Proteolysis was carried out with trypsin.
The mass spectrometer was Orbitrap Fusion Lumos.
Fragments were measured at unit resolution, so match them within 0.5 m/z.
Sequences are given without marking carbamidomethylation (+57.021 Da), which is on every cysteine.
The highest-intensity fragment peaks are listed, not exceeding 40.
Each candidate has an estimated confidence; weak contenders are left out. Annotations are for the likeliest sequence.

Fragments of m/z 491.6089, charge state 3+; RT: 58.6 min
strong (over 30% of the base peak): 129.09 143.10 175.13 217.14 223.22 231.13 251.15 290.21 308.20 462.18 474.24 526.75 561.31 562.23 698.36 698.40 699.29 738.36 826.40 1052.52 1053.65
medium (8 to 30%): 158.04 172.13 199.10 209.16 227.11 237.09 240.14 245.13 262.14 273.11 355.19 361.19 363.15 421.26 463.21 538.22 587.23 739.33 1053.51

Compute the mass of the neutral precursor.
1471.805 Da. Working: subtract the proton mass 1.00728 from the m/z, then multiply by 3.

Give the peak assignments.
175.13 is y1+ +R, 361.19 is y2+ +W, 462.18 is y3+ +T, 561.31 is y4+ +V, 698.36 is y5+ +H, 826.40 is y6+ +K, 1052.52 is y8+ +PE, 526.75 is y8++, 308.20 is b3+ +GLH, 421.26 is b4+ +L, 158.04 is y1-NH3+, 143.10 is a2+, 463.21 is y3+ iso1, 562.23 is y4+ iso1, 1053.51 is y8+ iso1

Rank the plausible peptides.
GLHLPEKHVTWR (confidence 0.99)

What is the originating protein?
Malate synthase A (aceB, P08997), residues 169 to 180.